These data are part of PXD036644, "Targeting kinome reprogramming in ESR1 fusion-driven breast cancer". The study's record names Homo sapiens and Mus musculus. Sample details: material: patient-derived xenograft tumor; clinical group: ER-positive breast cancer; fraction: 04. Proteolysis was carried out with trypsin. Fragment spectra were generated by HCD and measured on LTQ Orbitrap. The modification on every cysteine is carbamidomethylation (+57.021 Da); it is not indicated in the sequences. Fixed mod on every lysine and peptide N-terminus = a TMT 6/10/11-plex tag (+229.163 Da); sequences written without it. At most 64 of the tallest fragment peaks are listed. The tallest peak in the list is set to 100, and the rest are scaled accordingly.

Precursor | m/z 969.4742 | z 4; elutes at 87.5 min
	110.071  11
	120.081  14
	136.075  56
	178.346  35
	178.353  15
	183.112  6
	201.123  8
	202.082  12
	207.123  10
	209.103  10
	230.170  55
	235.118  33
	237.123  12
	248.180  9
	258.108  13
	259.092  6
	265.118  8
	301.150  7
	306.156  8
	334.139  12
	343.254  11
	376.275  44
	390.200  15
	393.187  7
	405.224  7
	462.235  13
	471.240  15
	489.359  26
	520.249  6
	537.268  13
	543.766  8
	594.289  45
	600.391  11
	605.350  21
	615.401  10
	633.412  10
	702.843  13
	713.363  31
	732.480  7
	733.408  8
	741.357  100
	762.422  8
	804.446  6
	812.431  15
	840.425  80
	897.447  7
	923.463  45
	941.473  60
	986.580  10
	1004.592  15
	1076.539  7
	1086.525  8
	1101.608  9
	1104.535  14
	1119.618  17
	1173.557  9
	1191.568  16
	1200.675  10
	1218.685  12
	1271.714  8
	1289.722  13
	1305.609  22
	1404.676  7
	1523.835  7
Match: CFGFVTYSNVEEADAAM(+15.99)AASPHAVDGNTVELK (prob. 90%)
PTMs: oxidation on M17
Chemical formula: C163[13C]8H262N40[15N]2O56S2
Calculated monoisotopic mass: 3873.8595 Da
Error: +2.1 ppm
Explained intensity: 74%
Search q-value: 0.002
Measured neutral mass: 3873.868 Da
Interpreted peaks:
741.357	b4
840.425	b5
941.473	b6
136.075	imm Y
230.170	tag ion
594.289	b3
923.463	b6-H2O
376.275	y1
235.118	int. PH
713.363	a4
489.359	y2
1305.609	b9
1191.568	b8
390.200	b1
812.431	a5
120.081	imm F
1104.535	b7
258.108	int. ADA
537.268	b2
237.123	int. TY-CO
202.082	int. SN
110.071	imm H
600.391	y3-H2O
209.103	int. HA
207.123	int. PH-CO
1173.557	b8-H2O
201.123	int. VT
1086.525	b7-H2O
306.156	int. PHA
265.118	int. TY
301.150	int. SNV
393.187	int. ASPH
1404.676	b10
1076.539	a7
405.224	int. PHAV
259.092	int. EE
183.112	int. VT-H2O
520.249	int. PHAVD